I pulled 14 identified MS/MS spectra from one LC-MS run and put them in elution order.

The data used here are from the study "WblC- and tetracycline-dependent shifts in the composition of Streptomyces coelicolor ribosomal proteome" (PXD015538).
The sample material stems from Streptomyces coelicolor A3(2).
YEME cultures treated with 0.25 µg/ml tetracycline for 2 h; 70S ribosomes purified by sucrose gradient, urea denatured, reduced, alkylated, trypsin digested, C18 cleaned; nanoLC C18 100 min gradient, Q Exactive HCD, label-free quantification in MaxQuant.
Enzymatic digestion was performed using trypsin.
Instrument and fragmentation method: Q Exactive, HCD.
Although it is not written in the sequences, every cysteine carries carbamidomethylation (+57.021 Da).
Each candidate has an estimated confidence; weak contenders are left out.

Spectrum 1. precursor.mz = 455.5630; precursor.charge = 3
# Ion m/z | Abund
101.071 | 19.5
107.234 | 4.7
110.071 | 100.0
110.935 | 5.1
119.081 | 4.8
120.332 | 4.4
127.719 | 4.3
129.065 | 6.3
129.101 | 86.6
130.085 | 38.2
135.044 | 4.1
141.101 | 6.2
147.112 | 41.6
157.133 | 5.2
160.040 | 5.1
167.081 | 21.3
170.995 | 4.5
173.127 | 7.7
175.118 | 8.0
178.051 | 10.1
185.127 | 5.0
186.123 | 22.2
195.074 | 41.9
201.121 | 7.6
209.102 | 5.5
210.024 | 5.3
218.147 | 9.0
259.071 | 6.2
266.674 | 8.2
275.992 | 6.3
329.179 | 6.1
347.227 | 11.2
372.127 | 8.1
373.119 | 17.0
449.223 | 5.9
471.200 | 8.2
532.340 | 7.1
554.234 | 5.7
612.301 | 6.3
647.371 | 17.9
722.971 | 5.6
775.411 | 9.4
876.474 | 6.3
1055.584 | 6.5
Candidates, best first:
- QM(+15.99)NVTQDGKTVK - 0.90
Monoisotopic mass: 1363.6766 Da; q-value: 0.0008; Species: Streptomyces coelicolor
What each peak is: 101.07 a1, 129.10 y1-H2O, 130.09 y1-NH3, 147.11 y1, 259.07 b2-NH3, 266.67 y5^2+, 329.18 internal-VTQ, 347.23 y3, 372.13 b3-H2O, 373.12 b3-NH3, 471.20 b4-H2O, 532.34 y5, 647.37 y6, 876.47 y8

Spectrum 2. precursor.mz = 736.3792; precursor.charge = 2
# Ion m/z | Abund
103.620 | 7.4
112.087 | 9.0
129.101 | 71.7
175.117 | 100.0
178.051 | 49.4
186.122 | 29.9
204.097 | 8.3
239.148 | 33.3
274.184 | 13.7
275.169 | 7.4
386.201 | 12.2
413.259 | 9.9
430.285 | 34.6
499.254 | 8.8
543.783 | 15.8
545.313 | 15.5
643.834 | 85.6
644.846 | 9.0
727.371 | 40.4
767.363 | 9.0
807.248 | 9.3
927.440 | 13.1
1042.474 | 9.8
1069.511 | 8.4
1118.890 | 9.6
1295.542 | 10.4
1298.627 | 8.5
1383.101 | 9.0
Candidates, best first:
- GKAEGQIAGDDVRR - 0.90
Monoisotopic mass: 1470.7539 Da; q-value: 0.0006; Species: Streptomyces coelicolor
What each peak is: 112.09 immonium R-NH3, 175.12 y1, 186.12 b2, 239.15 b3-H2O, 386.20 b4, 413.26 y3-NH3, 430.29 y3, 543.78 y10^2+, 545.31 y4, 727.37 precursor-H2O^2+, 927.44 b10, 1042.47 b11

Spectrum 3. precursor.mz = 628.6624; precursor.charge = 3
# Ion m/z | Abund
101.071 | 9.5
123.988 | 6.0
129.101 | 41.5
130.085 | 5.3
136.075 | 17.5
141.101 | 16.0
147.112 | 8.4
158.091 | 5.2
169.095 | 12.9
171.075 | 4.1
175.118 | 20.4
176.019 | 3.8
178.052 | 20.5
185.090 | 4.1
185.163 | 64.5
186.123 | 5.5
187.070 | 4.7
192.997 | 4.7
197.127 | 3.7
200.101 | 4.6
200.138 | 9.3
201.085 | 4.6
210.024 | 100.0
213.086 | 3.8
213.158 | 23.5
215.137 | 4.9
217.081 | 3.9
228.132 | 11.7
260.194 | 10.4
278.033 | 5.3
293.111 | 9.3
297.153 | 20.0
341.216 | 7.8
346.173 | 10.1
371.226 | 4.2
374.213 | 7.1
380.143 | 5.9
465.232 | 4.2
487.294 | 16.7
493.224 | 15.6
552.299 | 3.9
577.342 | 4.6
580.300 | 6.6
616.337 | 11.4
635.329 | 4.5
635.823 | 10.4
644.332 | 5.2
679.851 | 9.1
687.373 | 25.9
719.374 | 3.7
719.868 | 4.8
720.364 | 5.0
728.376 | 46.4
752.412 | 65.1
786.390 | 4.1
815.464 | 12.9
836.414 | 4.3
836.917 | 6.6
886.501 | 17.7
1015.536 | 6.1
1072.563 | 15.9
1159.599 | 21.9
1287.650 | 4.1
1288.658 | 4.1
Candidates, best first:
- VLTDPAQSGEAKAELAQR - 0.99
Monoisotopic mass: 1882.9749 Da; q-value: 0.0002; Species: Streptomyces coelicolor
What each peak is: 101.07 immonium Q, 141.10 internal-PA-CO, 158.09 y1-NH3, 169.10 internal-PA, 175.12 y1, 185.09 internal-DP-CO, 185.16 a2, 187.07 internal-GE, 197.13 internal-LT-H2O, 200.10 internal-AQ, 200.14 internal-AK, 201.09 internal-EA, 213.09 internal-DP, 213.16 b2, 215.14 internal-LT, 217.08 internal-TD, 297.15 internal-PAQ, 374.21 y3, 487.29 y4, 580.30 y11^2+, 616.34 y5, 635.33 y12-H2O^2+, 635.82 y12-NH3^2+, 644.33 y12^2+, 679.85 y13^2+, 687.37 y6, 719.37 y14-H2O^2+, 719.87 y14-NH3^2+, 720.36 y14-NH3^2+ 13C, 728.38 y14^2+, 815.46 y7, 836.41 y16^2+, 836.92 y16^2+ 13C, 886.50 y8, 1015.54 y9, 1072.56 y10, 1159.60 y11, 1287.65 y12, 1288.66 y12 13C

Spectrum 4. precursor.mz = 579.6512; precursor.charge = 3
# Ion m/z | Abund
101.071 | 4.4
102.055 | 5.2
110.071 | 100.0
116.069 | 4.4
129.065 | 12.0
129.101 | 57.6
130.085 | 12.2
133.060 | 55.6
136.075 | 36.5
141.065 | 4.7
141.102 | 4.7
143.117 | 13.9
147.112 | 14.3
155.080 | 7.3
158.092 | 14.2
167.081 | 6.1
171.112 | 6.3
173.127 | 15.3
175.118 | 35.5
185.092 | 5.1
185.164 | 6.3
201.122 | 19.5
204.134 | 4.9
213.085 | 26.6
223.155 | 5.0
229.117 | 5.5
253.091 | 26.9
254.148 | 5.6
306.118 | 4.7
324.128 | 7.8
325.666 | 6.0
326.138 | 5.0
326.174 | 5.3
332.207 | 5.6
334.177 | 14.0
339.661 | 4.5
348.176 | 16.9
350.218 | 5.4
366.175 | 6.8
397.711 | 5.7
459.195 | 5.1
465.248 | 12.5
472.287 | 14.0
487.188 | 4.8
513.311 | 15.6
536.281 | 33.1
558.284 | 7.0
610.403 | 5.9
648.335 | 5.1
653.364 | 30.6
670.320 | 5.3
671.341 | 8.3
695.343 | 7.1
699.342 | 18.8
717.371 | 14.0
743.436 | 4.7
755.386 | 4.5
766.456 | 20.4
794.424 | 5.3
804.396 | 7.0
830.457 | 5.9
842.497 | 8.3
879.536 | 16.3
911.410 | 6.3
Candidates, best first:
- KTEQAHVILGM(+15.99)PGLAR - 0.90
Monoisotopic mass: 1735.9403 Da; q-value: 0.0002; Species: Streptomyces coelicolor
What each peak is: 101.07 immonium Q, 102.06 immonium E, 110.07 immonium H, 158.09 y1-NH3, 175.12 y1, 339.66 b6-NH3^2+, 348.18 b6^2+, 350.22 internal-HVI, 397.71 b7^2+, 513.31 y5, 558.28 b5, 695.34 b6, 717.37 y7, 766.46 y8-CH4SO, 794.42 b7, 830.46 y8, 879.54 y9-CH4SO

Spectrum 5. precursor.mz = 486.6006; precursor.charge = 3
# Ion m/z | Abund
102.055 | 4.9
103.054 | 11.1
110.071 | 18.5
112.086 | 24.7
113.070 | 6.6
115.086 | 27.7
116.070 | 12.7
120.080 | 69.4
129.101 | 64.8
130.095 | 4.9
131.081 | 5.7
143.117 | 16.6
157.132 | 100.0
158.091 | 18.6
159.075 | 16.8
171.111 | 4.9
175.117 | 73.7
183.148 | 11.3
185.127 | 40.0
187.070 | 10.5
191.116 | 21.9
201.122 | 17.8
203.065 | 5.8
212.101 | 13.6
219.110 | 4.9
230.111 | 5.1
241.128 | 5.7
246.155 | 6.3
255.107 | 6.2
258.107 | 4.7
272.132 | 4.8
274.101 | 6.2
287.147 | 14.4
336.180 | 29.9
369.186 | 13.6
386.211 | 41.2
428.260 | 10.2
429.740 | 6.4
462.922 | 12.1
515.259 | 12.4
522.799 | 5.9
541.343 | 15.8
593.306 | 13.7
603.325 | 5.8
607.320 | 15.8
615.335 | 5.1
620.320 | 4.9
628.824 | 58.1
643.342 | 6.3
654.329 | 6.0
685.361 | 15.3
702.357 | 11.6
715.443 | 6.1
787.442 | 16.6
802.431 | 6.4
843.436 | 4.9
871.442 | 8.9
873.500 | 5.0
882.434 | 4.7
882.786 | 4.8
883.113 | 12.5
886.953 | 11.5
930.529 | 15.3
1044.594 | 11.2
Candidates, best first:
- ALAFRLDREPNR - 0.90
Monoisotopic mass: 1456.7899 Da; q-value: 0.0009; Species: Streptomyces coelicolor
What each peak is: 102.06 immonium E, 112.09 immonium R-NH3, 120.08 immonium F, 157.13 a2, 158.09 y1-NH3, 175.12 y1, 185.13 b2, 191.12 internal-AF-CO, 212.10 internal-PN, 219.11 internal-AF, 272.13 y2-NH3, 336.18 y5^2+, 369.19 y3-NH3, 386.21 y3, 462.92 y11^3+, 515.26 y4, 593.31 y9-NH3^2+, 628.82 y10-NH3^2+, 654.33 y5-NH3, 685.36 y11-NH3^2+, 787.44 b7, 882.43 y7-NH3

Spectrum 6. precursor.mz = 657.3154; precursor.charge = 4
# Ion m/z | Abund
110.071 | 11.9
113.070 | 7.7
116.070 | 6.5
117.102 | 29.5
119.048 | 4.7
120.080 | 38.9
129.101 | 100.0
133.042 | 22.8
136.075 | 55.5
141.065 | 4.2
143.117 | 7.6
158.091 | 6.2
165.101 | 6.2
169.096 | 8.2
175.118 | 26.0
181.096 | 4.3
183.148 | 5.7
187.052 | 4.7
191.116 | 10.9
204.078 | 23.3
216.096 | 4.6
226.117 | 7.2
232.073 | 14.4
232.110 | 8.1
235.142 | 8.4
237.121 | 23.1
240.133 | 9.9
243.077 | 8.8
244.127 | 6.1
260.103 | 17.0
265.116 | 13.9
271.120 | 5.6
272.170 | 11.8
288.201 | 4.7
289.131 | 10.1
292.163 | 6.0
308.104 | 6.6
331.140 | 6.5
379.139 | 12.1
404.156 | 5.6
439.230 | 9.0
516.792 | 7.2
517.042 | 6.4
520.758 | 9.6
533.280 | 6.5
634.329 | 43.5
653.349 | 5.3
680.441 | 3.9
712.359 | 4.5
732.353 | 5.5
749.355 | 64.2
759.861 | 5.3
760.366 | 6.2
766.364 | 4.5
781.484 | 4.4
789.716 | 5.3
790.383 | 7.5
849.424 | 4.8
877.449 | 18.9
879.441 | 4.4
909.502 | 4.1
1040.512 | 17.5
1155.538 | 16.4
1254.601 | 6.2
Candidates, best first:
- VCAFCKDKVTYVDYKDTNMLR - 0.99
Monoisotopic mass: 2625.2390 Da; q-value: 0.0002; Species: Streptomyces coelicolor
What each peak is: 120.08 immonium F, 133.04 immonium C(cam), 136.08 immonium Y, 158.09 y1-NH3, 175.12 y1, 204.08 internal-CA-CO, 216.10 internal-TN, 232.07 internal-CA, 232.11 a2, 237.12 internal-TY-CO, 244.13 internal-KD, 260.10 b2, 265.12 internal-TY, 288.20 y2, 289.13 internal-CK, 292.16 internal-YK, 308.10 internal-FC, 331.14 b3, 379.14 internal-CAF, 404.16 internal-CKD, 439.23 y7^2+, 520.76 y8^2+, 533.28 y4, 634.33 y5, 749.36 y6, 759.86 y12^2+, 760.37 y12^2+ 13C, 789.72 y19^3+, 877.45 y7, 1040.51 y8, 1155.54 y9, 1254.60 y10

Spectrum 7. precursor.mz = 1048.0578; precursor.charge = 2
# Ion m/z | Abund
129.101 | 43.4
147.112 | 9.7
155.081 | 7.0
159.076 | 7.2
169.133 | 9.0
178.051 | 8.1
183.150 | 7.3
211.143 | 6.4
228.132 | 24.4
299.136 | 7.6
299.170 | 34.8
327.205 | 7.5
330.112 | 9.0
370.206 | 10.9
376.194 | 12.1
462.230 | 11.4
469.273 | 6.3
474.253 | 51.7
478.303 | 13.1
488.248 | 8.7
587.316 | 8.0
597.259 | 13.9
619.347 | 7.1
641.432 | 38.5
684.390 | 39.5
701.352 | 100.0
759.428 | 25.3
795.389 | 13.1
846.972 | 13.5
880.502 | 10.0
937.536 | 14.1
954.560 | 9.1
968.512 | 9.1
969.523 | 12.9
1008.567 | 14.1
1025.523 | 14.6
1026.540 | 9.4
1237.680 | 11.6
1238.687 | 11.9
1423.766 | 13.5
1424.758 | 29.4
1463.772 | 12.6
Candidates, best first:
- AGVAVYAPEPGNGVGDPVKVAK - 0.90
Monoisotopic mass: 2094.1110 Da; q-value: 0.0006; Species: Streptomyces coelicolor
What each peak is: 129.10 y1-H2O, 147.11 y1, 228.13 b3, 299.17 b4, 619.35 y13^2+, 641.43 y6, 1237.68 y13, 1238.69 y13 13C, 1463.77 y15

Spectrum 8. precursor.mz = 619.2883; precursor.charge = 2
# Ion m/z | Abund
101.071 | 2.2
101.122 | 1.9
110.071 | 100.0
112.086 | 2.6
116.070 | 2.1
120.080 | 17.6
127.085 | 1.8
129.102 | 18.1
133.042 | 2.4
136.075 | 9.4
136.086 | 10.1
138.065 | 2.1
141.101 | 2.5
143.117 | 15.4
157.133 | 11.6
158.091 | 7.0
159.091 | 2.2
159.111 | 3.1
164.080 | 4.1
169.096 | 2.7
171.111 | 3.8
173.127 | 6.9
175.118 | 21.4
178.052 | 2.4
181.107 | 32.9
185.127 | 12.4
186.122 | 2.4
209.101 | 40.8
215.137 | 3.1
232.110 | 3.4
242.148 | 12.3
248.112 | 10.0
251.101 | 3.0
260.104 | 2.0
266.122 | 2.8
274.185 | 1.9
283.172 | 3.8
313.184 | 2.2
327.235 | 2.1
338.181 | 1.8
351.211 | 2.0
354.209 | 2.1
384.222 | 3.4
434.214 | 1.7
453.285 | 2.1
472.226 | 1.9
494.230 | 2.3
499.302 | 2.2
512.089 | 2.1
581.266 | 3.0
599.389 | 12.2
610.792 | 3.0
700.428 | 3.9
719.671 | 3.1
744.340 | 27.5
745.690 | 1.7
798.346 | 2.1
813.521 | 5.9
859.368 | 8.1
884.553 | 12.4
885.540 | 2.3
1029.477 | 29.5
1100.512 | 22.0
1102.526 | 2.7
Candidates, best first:
- HAGIDYFCVR - 0.99
Monoisotopic mass: 1236.5710 Da; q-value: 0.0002; Species: Streptomyces coelicolor
What each peak is: 110.07 immonium H, 112.09 immonium R-NH3, 120.08 immonium F, 133.04 immonium C(cam), 136.08 immonium Y, 143.12 internal-GI-CO, 158.09 y1-NH3, 171.11 internal-GI, 175.12 y1, 181.11 a2, 209.10 b2, 232.11 internal-CV-CO, 242.15 internal-AGI, 248.11 b3-H2O, 260.10 internal-CV, 266.12 b3, 274.19 y2, 434.21 y3, 494.23 b5, 744.34 y5, 859.37 y6, 1029.48 y8, 1100.51 y9

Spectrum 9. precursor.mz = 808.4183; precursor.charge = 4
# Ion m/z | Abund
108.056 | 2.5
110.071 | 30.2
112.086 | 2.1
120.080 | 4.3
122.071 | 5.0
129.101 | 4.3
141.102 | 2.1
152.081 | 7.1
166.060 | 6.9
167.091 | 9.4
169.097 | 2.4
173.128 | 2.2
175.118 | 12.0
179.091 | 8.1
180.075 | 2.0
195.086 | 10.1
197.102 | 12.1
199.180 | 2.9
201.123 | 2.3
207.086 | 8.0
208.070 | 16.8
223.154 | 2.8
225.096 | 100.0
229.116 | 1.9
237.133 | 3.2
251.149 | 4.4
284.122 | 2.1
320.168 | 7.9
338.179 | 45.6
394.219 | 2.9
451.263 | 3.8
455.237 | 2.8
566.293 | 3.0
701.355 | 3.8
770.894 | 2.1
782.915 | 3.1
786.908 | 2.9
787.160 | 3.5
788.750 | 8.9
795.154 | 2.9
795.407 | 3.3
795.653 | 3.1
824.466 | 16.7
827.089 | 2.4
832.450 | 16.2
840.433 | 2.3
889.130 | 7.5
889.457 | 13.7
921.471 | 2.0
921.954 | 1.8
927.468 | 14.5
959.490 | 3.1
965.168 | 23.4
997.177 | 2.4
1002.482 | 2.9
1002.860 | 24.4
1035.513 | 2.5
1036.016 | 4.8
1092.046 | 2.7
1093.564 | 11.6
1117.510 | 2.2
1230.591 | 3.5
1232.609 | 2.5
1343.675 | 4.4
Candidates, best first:
- SHLLDSVDAASLRSDVPAFRPGDTVNVHVR - 0.90
Monoisotopic mass: 3229.6592 Da; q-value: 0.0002; Species: Streptomyces coelicolor
What each peak is: 110.07 immonium H, 112.09 immonium R-NH3, 120.08 immonium F, 141.10 internal-PA-CO, 169.10 internal-PA, 173.13 internal-SL-CO, 175.12 y1, 197.10 a2, 201.12 internal-SL, 207.09 b2-H2O, 223.15 internal-HL-CO, 225.10 b2, 229.12 internal-LD, 237.13 internal-VH, 251.15 internal-HL, 320.17 b3-H2O, 338.18 b3, 394.22 y3-NH3, 451.26 b4, 566.29 b5, 782.92 y14^2+, 788.75 y22^3+, 824.47 y7, 827.09 y23^3+, 832.45 y15^2+, 889.13 y25^3+, 889.46 y25^3+ 13C, 927.47 y26^3+, 965.17 y27^3+, 1002.86 y28^3+, 1093.56 y10

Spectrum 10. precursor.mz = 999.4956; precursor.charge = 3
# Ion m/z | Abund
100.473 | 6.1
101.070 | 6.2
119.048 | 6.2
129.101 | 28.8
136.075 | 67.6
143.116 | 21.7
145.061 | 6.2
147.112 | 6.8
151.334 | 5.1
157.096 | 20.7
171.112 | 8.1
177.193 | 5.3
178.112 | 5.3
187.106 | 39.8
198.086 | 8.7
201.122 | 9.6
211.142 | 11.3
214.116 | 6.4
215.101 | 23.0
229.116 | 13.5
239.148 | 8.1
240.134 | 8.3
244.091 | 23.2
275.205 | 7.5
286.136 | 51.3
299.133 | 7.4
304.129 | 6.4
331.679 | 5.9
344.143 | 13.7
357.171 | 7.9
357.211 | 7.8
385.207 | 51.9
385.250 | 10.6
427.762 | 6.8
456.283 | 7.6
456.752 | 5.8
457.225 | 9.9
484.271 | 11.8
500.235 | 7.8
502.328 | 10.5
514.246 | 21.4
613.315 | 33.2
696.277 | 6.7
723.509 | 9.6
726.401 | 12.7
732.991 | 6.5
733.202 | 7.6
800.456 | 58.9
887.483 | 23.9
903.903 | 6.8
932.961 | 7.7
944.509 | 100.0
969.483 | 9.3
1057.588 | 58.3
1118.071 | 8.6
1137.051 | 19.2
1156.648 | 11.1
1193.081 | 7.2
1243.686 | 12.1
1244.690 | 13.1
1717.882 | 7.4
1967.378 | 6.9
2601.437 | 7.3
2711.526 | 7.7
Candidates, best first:
- VGIDVEIDQYDGSQYASVIGSPSNVQKK - 0.99
Monoisotopic mass: 2995.4775 Da; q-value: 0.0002; Species: Streptomyces coelicolor
What each peak is: 101.07 immonium Q, 129.10 a2, 136.08 immonium Y, 143.12 internal-GI-CO, 145.06 internal-GS, 147.11 y1, 157.10 b2, 171.11 internal-GI, 187.11 internal-SV, 201.12 internal-ID-CO, 214.12 internal-NV, 215.10 internal-DV, 229.12 internal-ID, 244.09 internal-DQ, 275.21 y2, 286.14 internal-GID, 299.13 internal-PSN, 344.14 internal-DVE, 357.17 internal-IDQ, 357.21 a4, 385.21 b4, 385.25 y3-H2O, 457.23 internal-IDVE, 484.27 b5, 502.33 y4, 613.32 b6, 726.40 b7, 800.46 y7, 887.48 y8, 932.96 y18^2+, 944.51 y9, 969.48 b9, 1057.59 y10, 1156.65 y11, 1243.69 y12, 1244.69 y12 13C

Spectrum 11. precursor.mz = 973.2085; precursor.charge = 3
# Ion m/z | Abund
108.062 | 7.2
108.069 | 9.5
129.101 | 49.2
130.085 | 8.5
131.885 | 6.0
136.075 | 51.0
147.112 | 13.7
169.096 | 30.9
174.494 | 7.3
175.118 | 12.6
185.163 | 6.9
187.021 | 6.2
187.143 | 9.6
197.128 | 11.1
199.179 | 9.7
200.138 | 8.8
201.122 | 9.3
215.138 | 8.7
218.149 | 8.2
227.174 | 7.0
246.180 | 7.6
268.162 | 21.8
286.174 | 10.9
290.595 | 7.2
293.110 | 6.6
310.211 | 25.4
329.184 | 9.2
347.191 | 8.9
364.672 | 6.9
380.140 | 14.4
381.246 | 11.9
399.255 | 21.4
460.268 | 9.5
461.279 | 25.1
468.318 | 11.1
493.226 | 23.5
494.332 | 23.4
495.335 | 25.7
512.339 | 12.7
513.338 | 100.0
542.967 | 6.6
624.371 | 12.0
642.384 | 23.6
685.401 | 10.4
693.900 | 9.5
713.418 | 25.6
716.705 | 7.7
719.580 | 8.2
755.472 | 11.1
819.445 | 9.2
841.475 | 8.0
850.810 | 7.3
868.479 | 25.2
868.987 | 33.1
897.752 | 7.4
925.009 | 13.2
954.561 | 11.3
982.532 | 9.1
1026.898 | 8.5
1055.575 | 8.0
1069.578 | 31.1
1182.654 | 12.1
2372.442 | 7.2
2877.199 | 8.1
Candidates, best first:
- LSYEIKKKPEGIYSVIDLQAEPAVVK - 0.90
Monoisotopic mass: 2916.6212 Da; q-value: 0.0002; Species: Streptomyces coelicolor
What each peak is: 129.10 y1-H2O, 130.09 y1-NH3, 136.08 immonium Y, 147.11 y1, 169.10 internal-PA, 201.12 b2, 246.18 y2, 268.16 internal-PAV, 293.11 internal-YE, 380.14 internal-SYE, 399.26 y4-NH3, 493.23 b4, 513.34 y5, 624.37 y6-H2O, 642.38 y6, 693.90 b12^2+, 713.42 y7, 841.48 y8, 868.48 b15^2+, 868.99 b15^2+ 13C, 925.01 b16^2+, 954.56 y9, 982.53 b17^2+, 1069.58 y10, 1182.65 y11

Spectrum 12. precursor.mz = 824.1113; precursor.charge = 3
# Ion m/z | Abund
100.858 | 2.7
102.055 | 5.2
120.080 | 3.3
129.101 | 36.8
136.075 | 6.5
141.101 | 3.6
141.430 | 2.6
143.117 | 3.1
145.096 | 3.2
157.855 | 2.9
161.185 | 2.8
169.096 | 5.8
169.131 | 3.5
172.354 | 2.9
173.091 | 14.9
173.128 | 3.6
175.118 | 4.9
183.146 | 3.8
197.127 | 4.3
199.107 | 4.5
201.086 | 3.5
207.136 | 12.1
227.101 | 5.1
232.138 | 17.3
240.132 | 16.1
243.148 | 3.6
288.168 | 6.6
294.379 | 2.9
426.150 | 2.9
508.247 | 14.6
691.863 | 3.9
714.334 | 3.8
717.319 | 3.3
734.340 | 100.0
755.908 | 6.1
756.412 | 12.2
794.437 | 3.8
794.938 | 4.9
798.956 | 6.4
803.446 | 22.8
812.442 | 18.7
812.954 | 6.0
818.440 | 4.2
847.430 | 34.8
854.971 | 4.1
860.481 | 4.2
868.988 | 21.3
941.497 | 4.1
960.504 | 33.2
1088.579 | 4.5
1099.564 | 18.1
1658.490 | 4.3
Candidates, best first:
- EAELDRVKGLAAEKLLPEFEGR - 0.90
Monoisotopic mass: 2469.3227 Da; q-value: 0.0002; Species: Streptomyces coelicolor
What each peak is: 102.06 a1, 120.08 immonium F, 173.09 a2, 175.12 y1, 199.11 internal-PE-CO, 201.09 b2, 227.10 internal-PE, 232.14 y2, 508.25 y4, 691.86 b13^2+, 714.33 b6, 717.32 y6-NH3, 734.34 y6, 755.91 b14^2+, 756.41 y14-H2O^2+, 803.45 b15-H2O^2+, 812.44 b15^2+, 818.44 precursor-NH3^3+, 847.43 y7, 860.48 b16-NH3^2+, 868.99 b16^2+, 941.50 b8, 960.50 y8

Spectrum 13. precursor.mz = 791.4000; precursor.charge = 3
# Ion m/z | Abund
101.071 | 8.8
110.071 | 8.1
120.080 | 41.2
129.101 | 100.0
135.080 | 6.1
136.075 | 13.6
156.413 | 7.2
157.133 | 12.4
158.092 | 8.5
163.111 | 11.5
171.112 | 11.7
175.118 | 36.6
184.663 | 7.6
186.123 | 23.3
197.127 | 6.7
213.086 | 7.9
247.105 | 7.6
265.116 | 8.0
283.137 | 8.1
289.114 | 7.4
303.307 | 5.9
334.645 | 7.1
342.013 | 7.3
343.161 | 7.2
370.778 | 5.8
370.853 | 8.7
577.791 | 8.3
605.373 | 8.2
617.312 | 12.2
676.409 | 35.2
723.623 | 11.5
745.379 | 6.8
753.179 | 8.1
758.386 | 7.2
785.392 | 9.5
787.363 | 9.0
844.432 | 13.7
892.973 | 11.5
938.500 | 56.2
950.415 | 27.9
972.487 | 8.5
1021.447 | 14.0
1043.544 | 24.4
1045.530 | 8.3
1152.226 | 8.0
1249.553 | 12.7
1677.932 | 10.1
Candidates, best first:
- EYSRLEGDALDGKFDAFVLAR - 0.90
Monoisotopic mass: 2371.1808 Da; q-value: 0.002; Species: Streptomyces coelicolor
What each peak is: 120.08 immonium F, 136.08 immonium Y, 158.09 y1-NH3, 175.12 y1, 265.12 a2, 605.37 y5, 676.41 y6, 785.39 precursor-H2O^3+, 938.50 y8, 950.42 b8, 1021.45 b9, 1249.55 b11

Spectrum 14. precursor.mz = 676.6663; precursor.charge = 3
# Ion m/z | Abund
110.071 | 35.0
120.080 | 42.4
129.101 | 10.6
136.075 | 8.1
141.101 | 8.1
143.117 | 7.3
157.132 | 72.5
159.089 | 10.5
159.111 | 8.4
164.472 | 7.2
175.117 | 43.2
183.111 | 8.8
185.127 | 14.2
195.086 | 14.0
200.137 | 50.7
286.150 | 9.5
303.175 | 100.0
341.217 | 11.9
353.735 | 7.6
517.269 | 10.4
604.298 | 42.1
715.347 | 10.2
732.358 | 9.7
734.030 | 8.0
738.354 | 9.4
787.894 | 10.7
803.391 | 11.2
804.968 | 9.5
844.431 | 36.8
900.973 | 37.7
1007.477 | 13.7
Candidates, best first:
- AIDWLGHLDGFAQSVDQR - 0.99
Monoisotopic mass: 2026.9861 Da; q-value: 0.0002; Species: Streptomyces coelicolor
What each peak is: 110.07 immonium H, 120.08 immonium F, 157.13 a2, 159.09 immonium W, 175.12 y1, 185.13 b2, 195.09 internal-GH, 286.15 y2-NH3, 303.18 y2, 517.27 y4, 604.30 y5, 732.36 y6, 803.39 y7, 1007.48 y9